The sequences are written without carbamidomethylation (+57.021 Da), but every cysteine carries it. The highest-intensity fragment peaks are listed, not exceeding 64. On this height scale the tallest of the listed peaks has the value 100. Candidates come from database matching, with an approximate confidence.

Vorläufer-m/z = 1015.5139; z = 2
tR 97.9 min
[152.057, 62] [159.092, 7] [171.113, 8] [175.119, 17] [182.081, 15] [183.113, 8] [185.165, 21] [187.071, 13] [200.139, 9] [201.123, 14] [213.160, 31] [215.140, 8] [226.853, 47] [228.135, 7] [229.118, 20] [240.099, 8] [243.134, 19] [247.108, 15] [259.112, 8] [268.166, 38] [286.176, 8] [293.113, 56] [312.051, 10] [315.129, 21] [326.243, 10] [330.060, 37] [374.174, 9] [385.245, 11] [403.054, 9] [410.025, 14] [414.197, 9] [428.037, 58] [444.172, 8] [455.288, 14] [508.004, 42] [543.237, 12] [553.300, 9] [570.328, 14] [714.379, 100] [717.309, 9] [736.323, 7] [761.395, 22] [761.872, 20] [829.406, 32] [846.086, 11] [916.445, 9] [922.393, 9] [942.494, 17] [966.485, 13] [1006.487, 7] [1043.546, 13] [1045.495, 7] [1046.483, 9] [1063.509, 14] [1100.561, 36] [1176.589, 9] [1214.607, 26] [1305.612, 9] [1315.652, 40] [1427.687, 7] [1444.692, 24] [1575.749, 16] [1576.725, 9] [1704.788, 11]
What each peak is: y1 at 175.119, y6 at 714.379, y7 at 829.406, y8 at 942.494, y9 at 1043.546, y10 at 1100.561, y11 at 1214.607, y12 at 1315.652, y13 at 1444.692, y14 at 1575.749, y15 at 1704.788, b2 at 213.160, b3 at 326.243, b4 at 455.288, a2 at 185.165, int(IEM) at 374.174
Top candidate: LVIEMETNGTIDPEEAIR - 99%
Error: +4.7 ppm
Backbone bonds with an ion: 12 of 17
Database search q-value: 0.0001
Protein's organism: Escherichia coli
Stretches of unproven order: L1-V2, P13-I17

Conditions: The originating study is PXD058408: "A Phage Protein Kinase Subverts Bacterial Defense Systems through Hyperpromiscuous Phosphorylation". The sample comes from Escherichia coli. Cells were lysed in guanidinium buffer, proteins precipitated on filter plates and digested with trypsin, and phosphopeptides enriched with Fe-NTA beads. Conditions of this sample: material: cells. Digestion was done with trypsin. Ion dissociation was performed by HCD.